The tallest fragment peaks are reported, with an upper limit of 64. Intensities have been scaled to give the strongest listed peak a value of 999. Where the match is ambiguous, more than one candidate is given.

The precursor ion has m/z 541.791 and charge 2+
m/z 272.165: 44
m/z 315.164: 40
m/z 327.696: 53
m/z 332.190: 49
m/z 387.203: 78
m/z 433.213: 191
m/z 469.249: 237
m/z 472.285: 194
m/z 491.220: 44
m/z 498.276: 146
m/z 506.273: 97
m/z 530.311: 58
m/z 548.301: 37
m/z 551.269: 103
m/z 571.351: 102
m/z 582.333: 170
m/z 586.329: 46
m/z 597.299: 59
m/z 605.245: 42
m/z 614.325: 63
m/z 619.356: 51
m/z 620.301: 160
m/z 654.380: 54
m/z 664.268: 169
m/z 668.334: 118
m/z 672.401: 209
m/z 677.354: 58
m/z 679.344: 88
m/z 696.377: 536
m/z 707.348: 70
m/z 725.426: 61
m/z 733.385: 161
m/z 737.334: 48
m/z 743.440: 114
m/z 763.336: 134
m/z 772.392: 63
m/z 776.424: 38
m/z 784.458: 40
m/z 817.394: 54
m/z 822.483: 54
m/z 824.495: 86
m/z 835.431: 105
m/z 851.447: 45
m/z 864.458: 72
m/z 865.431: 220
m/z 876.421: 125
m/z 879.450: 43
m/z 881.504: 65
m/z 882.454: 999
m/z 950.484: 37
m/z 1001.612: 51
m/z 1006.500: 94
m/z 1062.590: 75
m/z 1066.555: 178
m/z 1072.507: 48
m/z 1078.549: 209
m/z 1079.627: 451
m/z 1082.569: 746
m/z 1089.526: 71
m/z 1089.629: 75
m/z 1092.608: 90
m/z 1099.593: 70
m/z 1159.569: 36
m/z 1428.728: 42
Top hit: SLWNLHQGK [confident]
Modified residues: none
Chemical formula: C49H75N15O13
Calculated mass: 1081.5669 Da
Matched intensity: 49%
Bond coverage: 7 of 8
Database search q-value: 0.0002
From protein: Microtubule cross-linking factor 2 (Mtcl2, E1U8D0)
Neutral mass: 1081.567 Da
Order not shown by the fragments: G8-K9
Identified fragments:
m/z 272.165: 44 "unassigned"
m/z 315.164: 40 "y3-NH3"
m/z 327.696: 53 "unassigned"
m/z 332.190: 49 "y3"
m/z 387.203: 78 "b3"
m/z 433.213: 191 "y7-NH3^2+"
m/z 469.249: 237 "y4"
m/z 472.285: 194 "unassigned"
m/z 491.220: 44 "unassigned"
m/z 498.276: 146 "y8^2+"
m/z 506.273: 97 "unassigned"
m/z 530.311: 58 "unassigned"
m/z 548.301: 37 "unassigned"
m/z 551.269: 103 "WNLH internal"
m/z 571.351: 102 "unassigned"
m/z 582.333: 170 "y5"
m/z 586.329: 46 "a5"
m/z 597.299: 59 "b5-NH3"
m/z 605.245: 42 "unassigned"
m/z 614.325: 63 "b5"
m/z 619.356: 51 "unassigned"
m/z 620.301: 160 "unassigned"
m/z 654.380: 54 "unassigned"
m/z 664.268: 169 "unassigned"
m/z 668.334: 118 "unassigned"
m/z 672.401: 209 "unassigned"
m/z 677.354: 58 "unassigned"
m/z 679.344: 88 "y6-NH3"
m/z 696.377: 536 "y6"
m/z 707.348: 70 "unassigned"
m/z 725.426: 61 "unassigned"
m/z 733.385: 161 "b6-H2O"
m/z 737.334: 48 "unassigned"
m/z 743.440: 114 "unassigned"
m/z 763.336: 134 "unassigned"
m/z 772.392: 63 "unassigned"
m/z 776.424: 38 "unassigned"
m/z 784.458: 40 "unassigned"
m/z 817.394: 54 "unassigned"
m/z 822.483: 54 "unassigned"
m/z 824.495: 86 "unassigned"
m/z 835.431: 105 "unassigned"
m/z 851.447: 45 "a7"
m/z 864.458: 72 "unassigned"
m/z 865.431: 220 "y7-NH3"
m/z 876.421: 125 "unassigned"
m/z 879.450: 43 "b7"
m/z 881.504: 65 "unassigned"
m/z 882.454: 999 "y7"
m/z 950.484: 37 "unassigned"
m/z 1001.612: 51 "unassigned"
m/z 1006.500: 94 "unassigned"
m/z 1062.590: 75 "unassigned"
m/z 1066.555: 178 "unassigned"
m/z 1072.507: 48 "unassigned"
m/z 1078.549: 209 "unassigned"
m/z 1079.627: 451 "unassigned"
m/z 1082.569: 746 "p"
m/z 1089.526: 71 "unassigned"
m/z 1089.629: 75 "unassigned"
m/z 1092.608: 90 "unassigned"
m/z 1099.593: 70 "unassigned"
m/z 1159.569: 36 "unassigned"
m/z 1428.728: 42 "unassigned"

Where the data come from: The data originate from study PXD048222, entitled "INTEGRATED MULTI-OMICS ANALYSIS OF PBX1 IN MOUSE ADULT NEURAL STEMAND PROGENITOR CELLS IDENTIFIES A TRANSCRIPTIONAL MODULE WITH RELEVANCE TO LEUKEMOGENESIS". Derived from Mus musculus. Enzyme: trypsin. Mass spectrometer: timsTOF Pro 2. Note that fragments of known charge are reported as if singly charged.